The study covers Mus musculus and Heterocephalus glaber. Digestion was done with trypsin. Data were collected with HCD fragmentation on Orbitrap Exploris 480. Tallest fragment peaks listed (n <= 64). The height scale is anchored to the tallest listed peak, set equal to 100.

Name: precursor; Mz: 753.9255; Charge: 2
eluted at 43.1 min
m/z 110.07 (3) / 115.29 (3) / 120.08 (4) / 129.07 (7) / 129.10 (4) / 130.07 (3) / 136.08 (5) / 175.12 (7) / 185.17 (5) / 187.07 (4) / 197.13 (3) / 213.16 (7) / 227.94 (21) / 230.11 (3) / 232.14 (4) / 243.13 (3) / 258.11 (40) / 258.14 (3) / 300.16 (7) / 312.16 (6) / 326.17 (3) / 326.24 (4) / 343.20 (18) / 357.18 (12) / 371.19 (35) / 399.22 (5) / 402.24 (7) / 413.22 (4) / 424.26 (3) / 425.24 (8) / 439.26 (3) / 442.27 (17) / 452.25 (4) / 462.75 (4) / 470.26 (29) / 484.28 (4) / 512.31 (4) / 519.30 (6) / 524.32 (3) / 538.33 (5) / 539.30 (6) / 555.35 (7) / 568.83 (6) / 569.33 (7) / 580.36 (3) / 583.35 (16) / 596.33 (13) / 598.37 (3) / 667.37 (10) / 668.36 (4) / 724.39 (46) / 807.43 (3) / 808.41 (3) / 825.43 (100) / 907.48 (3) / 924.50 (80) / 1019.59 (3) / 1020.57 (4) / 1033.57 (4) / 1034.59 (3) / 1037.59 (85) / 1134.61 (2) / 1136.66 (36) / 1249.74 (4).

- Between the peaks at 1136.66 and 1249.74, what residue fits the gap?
  The spacing of 113.08 matches leucine or isoleucine (L/I), whose residue mass is 113.08.

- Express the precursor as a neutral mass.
  The calculation (m/z − 1.00728) × 2 returns 1505.836 Da.

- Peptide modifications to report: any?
  No modifications to list.

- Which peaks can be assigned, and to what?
  - y(1) +R, 175.12
- y(2) +G, 232.14
- y(4) +GI, 402.24
- y(5) +H, 539.30
- y(6) +G, 596.33
- y(7) +A, 667.37
- y(8) +G, 724.39
- y(9) +T, 825.43
- y(9)^2+, 413.22
- y(10) +V, 924.50
- y(10)^2+, 462.75
- y(11) +L, 1037.59
- y(11)^2+, 519.30
- y(12) +V, 1136.66
- y(12)^2+, 568.83
- y(13) +I, 1249.74
- b(2) +AG, 129.07
- b(3) +E, 258.11
- b(4) +I, 371.19
- b(5) +V, 470.26
- b(6) +L, 583.35
- y(9)-18, 807.43
- y(9)-17, 808.41
- y(10)-17, 907.48
- y(11)-17, 1020.57
- b(5)-18, 452.25
- a(3), 230.11
- a(4), 343.20
- a(5), 442.27
- IV-28 internal, 185.17
- GE internal, 187.07
- IV internal, 213.16
- EI internal, 243.13
- VTG internal, 258.14
- GEI internal, 300.16
- IVL internal, 326.24
- GEIV internal, 399.22
- immonium H, 110.07
- y(12)^2+ isotope, 569.33

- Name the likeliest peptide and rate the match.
  AGEIVLVTGAGHGIGR
Confidence in the match: 99%

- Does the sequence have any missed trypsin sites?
  None present.

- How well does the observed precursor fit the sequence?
  Computed m/z 753.9230, giving +3.3 ppm error.

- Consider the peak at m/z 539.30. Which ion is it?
  m/z 539.30 is y(5): the last 5 residues (HGIGR), charge 1+.

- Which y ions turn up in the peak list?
  y1, y2, y4, y5, y6, y7, y8, y9, y10, y11, y12 and y13.